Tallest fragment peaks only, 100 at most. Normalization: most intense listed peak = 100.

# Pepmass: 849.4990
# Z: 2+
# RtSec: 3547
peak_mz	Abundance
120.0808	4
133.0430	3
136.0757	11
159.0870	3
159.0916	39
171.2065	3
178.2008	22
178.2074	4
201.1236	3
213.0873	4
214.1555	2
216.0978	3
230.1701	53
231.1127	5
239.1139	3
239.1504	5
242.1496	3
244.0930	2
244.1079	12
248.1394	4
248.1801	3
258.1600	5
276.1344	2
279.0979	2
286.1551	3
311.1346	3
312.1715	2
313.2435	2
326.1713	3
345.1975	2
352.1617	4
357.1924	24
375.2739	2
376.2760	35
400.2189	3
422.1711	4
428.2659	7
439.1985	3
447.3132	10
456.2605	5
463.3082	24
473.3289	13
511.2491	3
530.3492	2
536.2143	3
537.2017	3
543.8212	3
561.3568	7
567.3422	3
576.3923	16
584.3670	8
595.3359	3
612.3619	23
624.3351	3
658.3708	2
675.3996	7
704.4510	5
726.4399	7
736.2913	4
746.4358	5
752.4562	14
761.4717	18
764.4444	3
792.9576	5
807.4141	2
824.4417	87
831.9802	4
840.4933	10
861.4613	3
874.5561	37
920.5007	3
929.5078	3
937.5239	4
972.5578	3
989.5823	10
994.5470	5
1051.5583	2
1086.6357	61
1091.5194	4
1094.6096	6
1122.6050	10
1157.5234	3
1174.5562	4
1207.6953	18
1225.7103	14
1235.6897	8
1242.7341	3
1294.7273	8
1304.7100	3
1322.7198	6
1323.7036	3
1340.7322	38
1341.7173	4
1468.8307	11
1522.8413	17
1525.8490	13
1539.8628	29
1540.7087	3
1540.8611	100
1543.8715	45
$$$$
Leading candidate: LGWVRPDLGQLSK(+229.16), firm
PTMs: a TMT 6/10/11-plex tag on K13; Molecular formula: C75[13C]4H129N20[15N]O20; Calculated monoisotopic mass: 1696.9827 Da; Explained intensity: 56%; Cleavages seen: 12 of 12; Taxon: Mus musculus; Neutral mass: 1696.983 Da
Peak annotations: 376.2760 -> y1 +K(+229.16); 463.3082 -> y2 +S; 576.3923 -> y3 +L; 704.4510 -> y4 +Q; 761.4717 -> y5 +G; 874.5561 -> y6 +L; 989.5823 -> y7 +D; 1086.6357 -> y8 +P; 543.8212 -> y8++; 1242.7341 -> y9 +R; 764.4444 -> y11++ +WV; 792.9576 -> y12++ +G; 357.1924 -> b3 +LGW; 456.2605 -> b4 +V; 612.3619 -> b5 +R; 824.4417 -> b7 +PD; 937.5239 -> b8 +L; 994.5470 -> b9 +G; 1122.6050 -> b10 +Q; 1235.6897 -> b11 +L; 1322.7198 -> b12 +S; 972.5578 -> y7-NH3; 1225.7103 -> y9-NH3; 595.3359 -> b5-NH3; 807.4141 -> b7-NH3; 920.5007 -> b8-NH3; 1304.7100 -> b12-H2O; 428.2659 -> a4; 584.3670 -> a5; 1094.6096 -> a10; 1207.6953 -> a11; 1294.7273 -> a12; 840.4933 -> p-H2O++; 201.1236 -> internal-LS; 213.0873 -> internal-PD; 214.1555 -> internal-QL-CO; 242.1496 -> internal-QL; 244.1079 -> internal-GW; 258.1600 -> internal-WV-CO; 286.1551 -> internal-WV; 326.1713 -> internal-PDL; 511.2491 -> internal-PDLGQ; 624.3351 -> internal-PDLGQL; 159.0916 -> imm. W; 230.1701 -> intact tag

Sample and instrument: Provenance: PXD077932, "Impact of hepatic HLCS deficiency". The sample was sourced from Mus musculus. Sample details: run type: fraction series; material: liver; genotype: Hlcs floxed; time: 24 h fasted; tmt mix: eGFP-injected control and iCre-injected Hlcs liver knockout; fraction: 8. Enzymatic digestion was performed using trypsin. These are HCD spectra acquired on Orbitrap Fusion Lumos.